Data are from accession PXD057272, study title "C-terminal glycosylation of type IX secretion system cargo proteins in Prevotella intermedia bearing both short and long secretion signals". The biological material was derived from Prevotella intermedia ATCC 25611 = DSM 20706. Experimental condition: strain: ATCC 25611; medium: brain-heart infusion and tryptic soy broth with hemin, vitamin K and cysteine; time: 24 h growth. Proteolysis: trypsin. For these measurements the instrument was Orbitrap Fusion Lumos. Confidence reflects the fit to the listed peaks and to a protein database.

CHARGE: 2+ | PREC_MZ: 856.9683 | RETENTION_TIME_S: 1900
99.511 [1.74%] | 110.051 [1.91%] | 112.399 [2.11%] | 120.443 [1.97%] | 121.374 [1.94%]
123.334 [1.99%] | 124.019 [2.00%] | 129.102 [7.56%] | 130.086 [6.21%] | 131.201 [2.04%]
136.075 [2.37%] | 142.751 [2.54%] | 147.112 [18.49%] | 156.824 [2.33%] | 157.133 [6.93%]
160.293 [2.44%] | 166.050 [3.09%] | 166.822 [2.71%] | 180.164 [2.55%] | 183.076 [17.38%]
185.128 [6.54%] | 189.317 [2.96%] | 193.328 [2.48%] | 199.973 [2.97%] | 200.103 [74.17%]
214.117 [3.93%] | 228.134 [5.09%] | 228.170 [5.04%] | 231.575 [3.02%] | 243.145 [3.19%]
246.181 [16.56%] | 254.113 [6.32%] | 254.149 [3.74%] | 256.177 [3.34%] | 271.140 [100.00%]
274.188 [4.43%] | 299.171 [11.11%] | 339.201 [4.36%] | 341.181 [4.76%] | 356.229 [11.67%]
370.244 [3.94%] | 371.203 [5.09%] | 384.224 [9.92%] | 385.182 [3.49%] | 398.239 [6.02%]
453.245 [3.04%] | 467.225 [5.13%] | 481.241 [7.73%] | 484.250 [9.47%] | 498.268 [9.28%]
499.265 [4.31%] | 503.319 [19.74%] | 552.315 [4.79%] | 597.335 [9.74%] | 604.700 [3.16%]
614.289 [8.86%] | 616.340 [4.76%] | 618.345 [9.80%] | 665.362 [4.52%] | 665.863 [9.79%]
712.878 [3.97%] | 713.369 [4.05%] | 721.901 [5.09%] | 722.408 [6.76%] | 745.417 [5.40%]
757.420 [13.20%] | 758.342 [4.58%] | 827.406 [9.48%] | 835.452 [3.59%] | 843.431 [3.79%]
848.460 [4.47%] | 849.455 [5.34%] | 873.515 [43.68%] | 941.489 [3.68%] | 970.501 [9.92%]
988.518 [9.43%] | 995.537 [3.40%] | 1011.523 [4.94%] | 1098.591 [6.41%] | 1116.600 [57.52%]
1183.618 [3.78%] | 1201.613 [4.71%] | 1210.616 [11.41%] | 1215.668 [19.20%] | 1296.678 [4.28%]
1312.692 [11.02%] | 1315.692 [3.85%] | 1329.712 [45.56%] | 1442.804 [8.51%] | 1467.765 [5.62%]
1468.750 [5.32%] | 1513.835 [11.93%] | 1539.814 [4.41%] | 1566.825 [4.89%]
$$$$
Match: AQAINVGADVRDGSIVK
Est. probability: 99%
Mods: none | Chemical formula: C72H125N23O25 | Precursor error: +0.2 ppm | Explained intensity: 74% | Cleavages seen: 10 of 16 | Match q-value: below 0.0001 | Residues whose order the peaks leave open: A1-Q2, G7-D9, V10-R11, G13-I15
Marked peaks: y1 at 147.112, y2 at 246.181, y5 at 503.319, y6 at 618.345, y8 at 873.515, y11 at 1116.600, y12 at 1215.668, y13 at 1329.712, y13 2+ at 665.362, y14 at 1442.804, y14 2+ at 721.901, y15 at 1513.835, y15 2+ at 757.420, b2 at 200.103, b3 at 271.140, b4 at 384.224, b5 at 498.268, b6 at 597.335, b12 at 1210.616, b15 at 1467.765, b16 at 1566.825, y1-H2O at 129.102, y1-NH3 at 130.086, y2-H2O at 228.170, y11-H2O at 1098.591, y13-NH3 at 1312.692, b2-NH3 at 183.076, b3-NH3 at 254.113, b5-NH3 at 481.241, a3 at 243.145, a4 at 356.229, p-NH3 2+ at 848.460, internal AI-CO at 157.133, internal AI at 185.128, internal NV at 214.117, internal IN at 228.134, internal VR at 256.177, internal AIN at 299.171, internal DVR at 371.203, internal AINV at 398.239, y14 2+ iso1 at 722.408